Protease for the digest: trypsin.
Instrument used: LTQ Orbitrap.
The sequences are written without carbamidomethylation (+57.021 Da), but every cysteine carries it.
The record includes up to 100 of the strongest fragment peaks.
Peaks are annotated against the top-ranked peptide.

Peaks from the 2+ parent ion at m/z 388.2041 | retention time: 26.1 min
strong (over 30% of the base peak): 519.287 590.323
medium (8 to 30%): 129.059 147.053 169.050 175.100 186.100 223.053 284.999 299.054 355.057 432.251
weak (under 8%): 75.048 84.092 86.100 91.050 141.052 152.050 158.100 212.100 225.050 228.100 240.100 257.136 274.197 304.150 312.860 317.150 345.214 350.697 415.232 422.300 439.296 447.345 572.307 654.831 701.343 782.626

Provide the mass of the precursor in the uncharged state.
774.394 Da = 2 × (m/z − 1.00728).

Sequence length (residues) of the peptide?
Its length is 8 residues.

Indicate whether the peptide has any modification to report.
No, none to report.

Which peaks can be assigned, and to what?
| m/z | ion |
|---|---|
| 240.100 | b3-17 |
| 274.197 | y2 |
| 317.150 | int(ASSA) |
| 345.214 | y3 |
| 350.697 | y7-18^2+ |
| 415.232 | y4-17 |
| 432.251 | y4 |
| 519.287 | y5 |
| 572.307 | y6-18 |
| 590.323 | y6 |
| 701.343 | y7-17 |

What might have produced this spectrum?
- GQASSAVR [0.99]

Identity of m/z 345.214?
m/z 345.214 is assigned as y3, that is, the last 3 residues (AVR), charge 1+.

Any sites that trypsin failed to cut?
It has none.

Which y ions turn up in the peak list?
y2, y3, y4, y5 and y6.

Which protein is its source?
Filaggrin (FLG, P20930), residues 728 to 735.